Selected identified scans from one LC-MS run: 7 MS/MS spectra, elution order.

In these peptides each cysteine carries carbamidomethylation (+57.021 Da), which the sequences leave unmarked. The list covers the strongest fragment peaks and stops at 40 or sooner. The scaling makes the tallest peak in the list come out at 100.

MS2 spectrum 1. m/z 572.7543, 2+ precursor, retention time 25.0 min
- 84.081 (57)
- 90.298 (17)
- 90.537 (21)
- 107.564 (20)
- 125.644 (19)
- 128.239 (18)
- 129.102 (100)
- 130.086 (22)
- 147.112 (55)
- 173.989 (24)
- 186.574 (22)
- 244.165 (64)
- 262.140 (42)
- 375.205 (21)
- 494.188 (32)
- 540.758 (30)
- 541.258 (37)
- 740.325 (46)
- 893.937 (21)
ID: M[Oxidation]EKEAFMDK
Certainty: 90%
Marked peaks:
- 84.081 (57) (immonium K-NH3)
- 90.298 (17) (unknown)
- 90.537 (21) (unknown)
- 107.564 (20) (unknown)
- 125.644 (19) (unknown)
- 128.239 (18) (unknown)
- 129.102 (100) (y1-H2O)
- 130.086 (22) (y1-NH3)
- 147.112 (55) (y1)
- 173.989 (24) (unknown)
- 186.574 (22) (unknown)
- 244.165 (64) (unknown)
- 262.140 (42) (y2)
- 375.205 (21) (unknown)
- 494.188 (32) (unknown)
- 540.758 (30) (prec-CH4SO++)
- 541.258 (37) (b5-CH4SO)
- 740.325 (46) (y6)
- 893.937 (21) (unknown)

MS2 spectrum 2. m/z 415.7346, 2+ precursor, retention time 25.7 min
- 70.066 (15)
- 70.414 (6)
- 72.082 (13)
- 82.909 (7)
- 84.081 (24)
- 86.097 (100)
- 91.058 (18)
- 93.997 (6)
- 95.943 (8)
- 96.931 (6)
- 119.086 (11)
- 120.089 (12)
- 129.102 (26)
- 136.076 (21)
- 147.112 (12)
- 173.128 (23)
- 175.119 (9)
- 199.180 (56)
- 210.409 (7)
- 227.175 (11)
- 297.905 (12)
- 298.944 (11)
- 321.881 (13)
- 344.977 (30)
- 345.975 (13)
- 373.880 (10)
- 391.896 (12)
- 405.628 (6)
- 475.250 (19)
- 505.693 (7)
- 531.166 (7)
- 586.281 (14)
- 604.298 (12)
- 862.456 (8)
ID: LIEPSSGK
Certainty: 90%
Marked peaks:
- 70.066 (15) (immonium P)
- 70.414 (6) (unknown)
- 72.082 (13) (unknown)
- 82.909 (7) (unknown)
- 84.081 (24) (immonium K-NH3)
- 86.097 (100) (immonium L/I)
- 91.058 (18) (unknown)
- 93.997 (6) (unknown)
- 95.943 (8) (unknown)
- 96.931 (6) (unknown)
- 119.086 (11) (unknown)
- 120.089 (12) (unknown)
- 129.102 (26) (y1-H2O)
- 136.076 (21) (unknown)
- 147.112 (12) (y1)
- 173.128 (23) (unknown)
- 175.119 (9) (unknown)
- 199.180 (56) (a2)
- 210.409 (7) (unknown)
- 227.175 (11) (b2)
- 297.905 (12) (unknown)
- 298.944 (11) (unknown)
- 321.881 (13) (unknown)
- 344.977 (30) (unknown)
- 345.975 (13) (unknown)
- 373.880 (10) (unknown)
- 391.896 (12) (unknown)
- 405.628 (6) (unknown)
- 475.250 (19) (y5)
- 505.693 (7) (unknown)
- 531.166 (7) (unknown)
- 586.281 (14) (y6-H2O)
- 604.298 (12) (y6)
- 862.456 (8) (unknown)

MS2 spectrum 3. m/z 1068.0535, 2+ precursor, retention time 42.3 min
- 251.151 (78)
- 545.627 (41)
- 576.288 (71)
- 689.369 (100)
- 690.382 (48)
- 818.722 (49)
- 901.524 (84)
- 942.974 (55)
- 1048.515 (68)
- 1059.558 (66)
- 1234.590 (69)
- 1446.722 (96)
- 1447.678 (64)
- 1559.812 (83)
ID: IHTSHILVADKDTAEEVEK
Certainty: 90%
Marked peaks:
- 251.151 (78) (b2)
- 545.627 (41) (unknown)
- 576.288 (71) (b5)
- 689.369 (100) (b6)
- 690.382 (48) (unknown)
- 818.722 (49) (unknown)
- 901.524 (84) (b8)
- 942.974 (55) (y17++)
- 1048.515 (68) (y9)
- 1059.558 (66) (prec-NH3++)
- 1234.590 (69) (y11)
- 1446.722 (96) (y13)
- 1447.678 (64) (unknown)
- 1559.812 (83) (y14)

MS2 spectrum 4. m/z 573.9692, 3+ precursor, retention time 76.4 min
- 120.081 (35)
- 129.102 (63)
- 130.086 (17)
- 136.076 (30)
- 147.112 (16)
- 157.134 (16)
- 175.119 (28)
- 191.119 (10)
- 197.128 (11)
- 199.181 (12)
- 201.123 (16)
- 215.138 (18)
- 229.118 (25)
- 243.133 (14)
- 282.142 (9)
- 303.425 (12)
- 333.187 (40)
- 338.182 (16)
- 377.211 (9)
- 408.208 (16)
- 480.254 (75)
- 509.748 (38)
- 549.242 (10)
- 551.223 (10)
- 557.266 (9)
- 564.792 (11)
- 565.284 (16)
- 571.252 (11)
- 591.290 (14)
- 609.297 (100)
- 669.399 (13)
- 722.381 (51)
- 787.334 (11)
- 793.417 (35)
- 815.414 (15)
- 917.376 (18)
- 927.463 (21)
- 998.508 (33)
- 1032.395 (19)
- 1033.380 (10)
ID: IKGVVGDEEALEFGTR
Certainty: 90%
Marked peaks:
- 120.081 (35) (immonium F)
- 129.102 (63) (unknown)
- 130.086 (17) (unknown)
- 136.076 (30) (unknown)
- 147.112 (16) (unknown)
- 157.134 (16) (unknown)
- 175.119 (28) (y1)
- 191.119 (10) (unknown)
- 197.128 (11) (unknown)
- 199.181 (12) (unknown)
- 201.123 (16) (unknown)
- 215.138 (18) (int LE-CO)
- 229.118 (25) (unknown)
- 243.133 (14) (int LE)
- 282.142 (9) (unknown)
- 303.425 (12) (unknown)
- 333.187 (40) (y3)
- 338.182 (16) (unknown)
- 377.211 (9) (unknown)
- 408.208 (16) (unknown)
- 480.254 (75) (y4)
- 509.748 (38) (unknown)
- 549.242 (10) (unknown)
- 551.223 (10) (unknown)
- 557.266 (9) (unknown)
- 564.792 (11) (unknown)
- 565.284 (16) (unknown)
- 571.252 (11) (unknown)
- 591.290 (14) (y5-H2O)
- 609.297 (100) (y5)
- 669.399 (13) (unknown)
- 722.381 (51) (y6)
- 787.334 (11) (unknown)
- 793.417 (35) (y7)
- 815.414 (15) (unknown)
- 917.376 (18) (unknown)
- 927.463 (21) (unknown)
- 998.508 (33) (b10)
- 1032.395 (19) (unknown)
- 1033.380 (10) (unknown)

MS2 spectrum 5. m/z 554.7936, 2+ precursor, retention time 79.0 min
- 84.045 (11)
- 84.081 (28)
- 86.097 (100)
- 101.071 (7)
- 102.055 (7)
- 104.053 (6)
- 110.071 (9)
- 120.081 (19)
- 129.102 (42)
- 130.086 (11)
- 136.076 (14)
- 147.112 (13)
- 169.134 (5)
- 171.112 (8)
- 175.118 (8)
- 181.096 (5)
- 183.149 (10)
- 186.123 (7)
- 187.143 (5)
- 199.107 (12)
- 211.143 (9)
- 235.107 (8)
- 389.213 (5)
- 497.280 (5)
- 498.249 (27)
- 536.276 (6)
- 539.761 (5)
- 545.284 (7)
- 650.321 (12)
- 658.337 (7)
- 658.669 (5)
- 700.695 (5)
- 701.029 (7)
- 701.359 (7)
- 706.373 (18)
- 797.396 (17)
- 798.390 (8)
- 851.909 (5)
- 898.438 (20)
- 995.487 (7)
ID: IPTFNFNQK
Certainty: 99%
Marked peaks:
- 84.045 (11) (immonium Q-NH3)
- 84.081 (28) (immonium K-NH3)
- 86.097 (100) (immonium L/I)
- 101.071 (7) (immonium Q)
- 102.055 (7) (unknown)
- 104.053 (6) (unknown)
- 110.071 (9) (unknown)
- 120.081 (19) (immonium F)
- 129.102 (42) (y1-H2O)
- 130.086 (11) (y1-NH3)
- 136.076 (14) (unknown)
- 147.112 (13) (y1)
- 169.134 (5) (unknown)
- 171.112 (8) (int PT-CO)
- 175.118 (8) (unknown)
- 181.096 (5) (int PT-H2O)
- 183.149 (10) (a2)
- 186.123 (7) (unknown)
- 187.143 (5) (unknown)
- 199.107 (12) (int PT)
- 211.143 (9) (b2)
- 235.107 (8) (unknown)
- 389.213 (5) (y3)
- 497.280 (5) (unknown)
- 498.249 (27) (y8++)
- 536.276 (6) (y4)
- 539.761 (5) (unknown)
- 545.284 (7) (unknown)
- 650.321 (12) (y5)
- 658.337 (7) (unknown)
- 658.669 (5) (unknown)
- 700.695 (5) (unknown)
- 701.029 (7) (unknown)
- 701.359 (7) (unknown)
- 706.373 (18) (unknown)
- 797.396 (17) (y6)
- 798.390 (8) (unknown)
- 851.909 (5) (unknown)
- 898.438 (20) (y7)
- 995.487 (7) (y8)

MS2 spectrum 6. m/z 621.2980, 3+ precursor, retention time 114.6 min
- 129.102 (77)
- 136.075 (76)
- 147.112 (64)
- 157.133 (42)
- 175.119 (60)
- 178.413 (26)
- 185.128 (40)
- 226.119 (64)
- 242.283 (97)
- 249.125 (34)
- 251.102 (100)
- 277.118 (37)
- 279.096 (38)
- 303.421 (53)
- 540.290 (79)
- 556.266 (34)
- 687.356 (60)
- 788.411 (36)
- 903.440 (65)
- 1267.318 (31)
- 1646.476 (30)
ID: IAFETGDPQDTFFAFR
Certainty: 90%
Marked peaks:
- 129.102 (77) (unknown)
- 136.075 (76) (unknown)
- 147.112 (64) (unknown)
- 157.133 (42) (a2)
- 175.119 (60) (y1)
- 178.413 (26) (unknown)
- 185.128 (40) (b2)
- 226.119 (64) (unknown)
- 242.283 (97) (unknown)
- 249.125 (34) (unknown)
- 251.102 (100) (unknown)
- 277.118 (37) (unknown)
- 279.096 (38) (unknown)
- 303.421 (53) (unknown)
- 540.290 (79) (y4)
- 556.266 (34) (y9-NH3++)
- 687.356 (60) (y5)
- 788.411 (36) (y6)
- 903.440 (65) (y7)
- 1267.318 (31) (unknown)
- 1646.476 (30) (unknown)

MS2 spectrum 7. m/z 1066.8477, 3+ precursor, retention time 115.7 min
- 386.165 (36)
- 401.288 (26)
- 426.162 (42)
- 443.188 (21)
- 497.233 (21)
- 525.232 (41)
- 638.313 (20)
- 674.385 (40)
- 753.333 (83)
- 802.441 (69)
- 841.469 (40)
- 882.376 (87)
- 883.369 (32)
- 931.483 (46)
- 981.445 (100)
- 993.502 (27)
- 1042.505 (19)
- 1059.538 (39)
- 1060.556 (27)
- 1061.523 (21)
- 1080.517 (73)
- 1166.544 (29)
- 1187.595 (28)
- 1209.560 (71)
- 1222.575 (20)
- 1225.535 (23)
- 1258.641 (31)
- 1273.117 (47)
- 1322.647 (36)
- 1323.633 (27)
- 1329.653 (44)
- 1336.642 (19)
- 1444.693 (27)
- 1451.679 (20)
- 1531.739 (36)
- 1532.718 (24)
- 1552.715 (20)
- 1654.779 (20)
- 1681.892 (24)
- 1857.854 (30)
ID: LYQDGQYEEVSELLSGEAQQEGASADLLR
Certainty: 90%
Marked peaks:
- 386.165 (36) (int QQE)
- 401.288 (26) (y3)
- 426.162 (42) (unknown)
- 443.188 (21) (int QQEG)
- 497.233 (21) (unknown)
- 525.232 (41) (unknown)
- 638.313 (20) (unknown)
- 674.385 (40) (y6)
- 753.333 (83) (unknown)
- 802.441 (69) (y8)
- 841.469 (40) (unknown)
- 882.376 (87) (unknown)
- 883.369 (32) (unknown)
- 931.483 (46) (y9)
- 981.445 (100) (unknown)
- 993.502 (27) (unknown)
- 1042.505 (19) (y10-NH3)
- 1059.538 (39) (y10)
- 1060.556 (27) (unknown)
- 1061.523 (21) (unknown)
- 1080.517 (73) (unknown)
- 1166.544 (29) (unknown)
- 1187.595 (28) (y11)
- 1209.560 (71) (unknown)
- 1222.575 (20) (unknown)
- 1225.535 (23) (b10)
- 1258.641 (31) (y12)
- 1273.117 (47) (unknown)
- 1322.647 (36) (unknown)
- 1323.633 (27) (unknown)
- 1329.653 (44) (unknown)
- 1336.642 (19) (unknown)
- 1444.693 (27) (y14)
- 1451.679 (20) (unknown)
- 1531.739 (36) (y15)
- 1532.718 (24) (unknown)
- 1552.715 (20) (unknown)
- 1654.779 (20) (unknown)
- 1681.892 (24) (unknown)
- 1857.854 (30) (unknown)

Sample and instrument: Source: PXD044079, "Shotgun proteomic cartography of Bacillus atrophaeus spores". Sample: Bacillus atrophaeus ATCC 9372. Experimental condition: strain: ATCC 9372; material: spores; extract: SDS-PAGE single band, trypsin digest. The peptides come from proteins digested with trypsin. Instrument: Q Exactive HF.